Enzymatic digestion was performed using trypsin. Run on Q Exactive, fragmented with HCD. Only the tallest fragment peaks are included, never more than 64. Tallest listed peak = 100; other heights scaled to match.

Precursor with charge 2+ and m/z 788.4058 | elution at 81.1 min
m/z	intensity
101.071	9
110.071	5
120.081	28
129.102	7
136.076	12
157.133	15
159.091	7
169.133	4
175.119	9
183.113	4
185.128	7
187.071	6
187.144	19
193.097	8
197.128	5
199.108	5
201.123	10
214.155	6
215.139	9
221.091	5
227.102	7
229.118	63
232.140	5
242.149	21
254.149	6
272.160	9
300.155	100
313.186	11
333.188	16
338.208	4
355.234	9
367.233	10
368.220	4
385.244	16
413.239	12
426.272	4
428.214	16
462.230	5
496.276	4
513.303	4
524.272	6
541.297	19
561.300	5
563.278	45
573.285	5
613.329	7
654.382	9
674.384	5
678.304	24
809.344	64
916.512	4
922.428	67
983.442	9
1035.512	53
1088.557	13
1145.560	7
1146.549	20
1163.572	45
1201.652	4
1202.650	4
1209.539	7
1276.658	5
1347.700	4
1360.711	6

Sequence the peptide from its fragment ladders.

Precursor record: m/z 788.4058 | charge 2+ | neutral mass 1574.797 Da.

y series, C-terminal residue first, counted from water plus a proton (19.018):
y1 175.119: +156.101 = R
y2 232.140: +57.021 = G
y3 333.188: +101.048 = T
y4 462.230: +129.042 = E
y5 563.278: +101.048 = T
y6 678.304: +115.026 = D
y7 809.344: +131.040 = M
y8 922.428: +113.084 = L/I
y9 1035.512: +113.084 = L/I
y10 1163.572: +128.060 = Q
y11 1276.658: +113.086 = L/I
y12 1347.700: +71.042 = A
Remainder from the last y ion to MH+: 228.10 = a gap (could be D + L/I, or E + V, or M + P, or N + N, in either order)

b series, read from the N-terminus, beginning at a proton (1.007):
b2 229.118: +228.111 = a gap (could be D + L/I, or E + V, or M + P, in either order)
b3 300.155: +71.037 = A
b4 413.239: +113.084 = L/I
b5 541.297: +128.058 = Q
b6 654.382: +113.085 = L/I

These steps get as far as <228.111>ALQLLMDTETGR, leaving the gaps open. Each L may be isoleucine.

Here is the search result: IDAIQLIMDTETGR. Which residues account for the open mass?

228.111 Da is ID, whose residues add up to 228.111.
The peptide's calculated mass is 1574.797 Da.

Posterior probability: 0.99
Identified fragments:
175.12: y1
232.14: y2
333.19: y3
462.23: y4
563.28: y5
678.30: y6
809.34: y7
922.43: y8
1035.51: y9
1163.57: y10
1276.66: y11
1347.70: y12
229.12: b2
300.16: b3
413.24: b4
541.30: b5
654.38: b6
1145.56: y10-H2O
1146.55: y10-NH3
573.29: y10-H2O++
524.27: b5-NH3
201.12: a2
272.16: a3
385.24: a4
513.30: a5
157.13: int AI-CO
185.13: int AI
187.07: int DA
214.16: int IQ-CO
242.15: int IQ
313.19: int AIQ
355.23: int IQL
426.27: int AIQL
428.21: int DAIQ
101.07: immonium Q